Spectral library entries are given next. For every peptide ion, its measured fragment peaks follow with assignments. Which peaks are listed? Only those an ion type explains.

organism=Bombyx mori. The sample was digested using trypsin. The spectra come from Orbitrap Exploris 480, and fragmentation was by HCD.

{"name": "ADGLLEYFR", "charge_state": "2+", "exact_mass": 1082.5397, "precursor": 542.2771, "mass": [120.081, 136.076, 158.093, 159.076, 175.119, 187.071, 243.134, 244.093, 286.141, 305.161, 322.188, 468.225, 485.251, 614.294, 727.379, 840.468, 897.484, 1012.509], "relInt": [542, 224, 62, 181, 307, 314, 80, 470, 80, 127, 164, 66, 303, 573, 1000, 85, 370, 93], "annotation": ["imm(F)", "imm(Y)", "y1-NH3", "a2", "y1", "b2", "int(LE)", "b3", "int(DGL)", "y2-NH3", "y2", "y3-NH3", "y3", "y4", "y5", "y6", "y7", "y8"]}
Confidence: almost certain